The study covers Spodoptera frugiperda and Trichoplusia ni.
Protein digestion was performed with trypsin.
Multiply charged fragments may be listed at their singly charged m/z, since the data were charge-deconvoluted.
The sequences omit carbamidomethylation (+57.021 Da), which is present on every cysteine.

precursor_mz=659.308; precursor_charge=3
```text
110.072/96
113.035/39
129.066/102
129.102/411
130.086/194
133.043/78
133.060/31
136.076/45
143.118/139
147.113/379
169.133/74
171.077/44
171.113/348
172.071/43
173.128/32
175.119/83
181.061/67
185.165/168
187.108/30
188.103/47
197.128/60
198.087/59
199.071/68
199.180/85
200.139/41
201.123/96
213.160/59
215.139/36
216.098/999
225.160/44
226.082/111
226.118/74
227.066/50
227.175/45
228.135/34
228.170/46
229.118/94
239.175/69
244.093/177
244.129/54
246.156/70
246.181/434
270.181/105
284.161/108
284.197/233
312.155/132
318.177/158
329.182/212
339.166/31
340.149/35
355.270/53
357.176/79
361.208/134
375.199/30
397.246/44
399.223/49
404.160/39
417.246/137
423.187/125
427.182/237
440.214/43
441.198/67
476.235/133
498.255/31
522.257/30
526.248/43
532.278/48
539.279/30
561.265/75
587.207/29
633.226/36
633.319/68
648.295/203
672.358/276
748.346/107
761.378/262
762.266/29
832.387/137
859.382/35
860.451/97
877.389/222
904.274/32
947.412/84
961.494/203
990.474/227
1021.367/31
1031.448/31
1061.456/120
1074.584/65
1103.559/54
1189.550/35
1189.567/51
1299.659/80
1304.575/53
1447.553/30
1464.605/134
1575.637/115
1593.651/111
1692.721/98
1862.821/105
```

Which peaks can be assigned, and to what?
m/z 129.102: y1-H2O
m/z 130.086: y1-NH3
m/z 133.043: imm C(cam)
m/z 143.118: a2
m/z 147.113: y1
m/z 171.113: b2
m/z 228.170: y2-H2O
m/z 246.181: y2
m/z 270.181: internal GLV
m/z 284.197: b3
m/z 312.155: internal PVD
m/z 361.208: y3
m/z 399.223: internal GLVE
m/z 404.160: internal CDK
m/z 427.182: internal PVDD
m/z 476.235: y4
m/z 526.248: internal PVDDV
m/z 672.358: y6
m/z 832.387: y7
m/z 947.412: y8
m/z 1061.456: y9
m/z 1189.550: y10
m/z 1464.605: y12
m/z 1575.637: y13-H2O
m/z 1593.651: y13
m/z 1692.721: y14
m/z 1862.821: y16

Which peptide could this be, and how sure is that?
IGLVECDKNDCPVDDVK
Estimated confidence: high

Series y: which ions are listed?
y1, y2, y3, y4, y6, y7, y8, y9, y10, y12, y13, y14 and y16.

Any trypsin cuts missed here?
Yes, 1; the enzyme did not cut after K8.